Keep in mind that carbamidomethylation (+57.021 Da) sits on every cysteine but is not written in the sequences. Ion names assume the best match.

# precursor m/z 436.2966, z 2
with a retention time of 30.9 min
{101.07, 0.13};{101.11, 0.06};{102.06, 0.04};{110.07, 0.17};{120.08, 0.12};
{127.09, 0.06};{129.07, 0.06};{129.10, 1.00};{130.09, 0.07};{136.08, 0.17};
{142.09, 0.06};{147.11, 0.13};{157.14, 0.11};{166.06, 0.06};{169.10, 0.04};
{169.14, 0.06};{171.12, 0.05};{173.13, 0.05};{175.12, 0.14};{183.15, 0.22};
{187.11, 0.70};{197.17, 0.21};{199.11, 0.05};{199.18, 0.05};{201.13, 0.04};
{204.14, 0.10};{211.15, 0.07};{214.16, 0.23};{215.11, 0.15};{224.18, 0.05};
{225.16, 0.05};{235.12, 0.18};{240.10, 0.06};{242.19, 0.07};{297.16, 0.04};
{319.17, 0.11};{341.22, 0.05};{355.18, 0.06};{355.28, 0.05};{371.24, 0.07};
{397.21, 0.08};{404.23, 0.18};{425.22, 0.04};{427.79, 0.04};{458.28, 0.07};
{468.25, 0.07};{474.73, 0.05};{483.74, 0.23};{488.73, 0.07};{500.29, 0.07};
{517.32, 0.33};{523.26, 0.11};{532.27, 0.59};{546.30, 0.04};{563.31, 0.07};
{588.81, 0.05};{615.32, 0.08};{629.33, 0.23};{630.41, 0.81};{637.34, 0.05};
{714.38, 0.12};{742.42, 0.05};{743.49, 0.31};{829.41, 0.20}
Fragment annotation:
175.12: y1
404.23: y4
517.32: y5
630.41: y6
743.49: y7
242.19: b2
355.28: b3
500.29: y5-NH3
224.18: b2-H2O
225.16: b2-NH3
101.11: a1
Call: KIIITAGR
Reliability: very likely, 90%
Modifications: none
Share of listed intensity explained: 23%
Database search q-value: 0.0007
Source protein: Glycosyltransferase family 4 protein (CNY62_02900, A0A1D2KXV3)
Position in protein: 208-215
Precursor neutral mass: 870.579 Da

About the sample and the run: Protease: trypsin. Instrument = Q Exactive HF-X; fragmentation = HCD.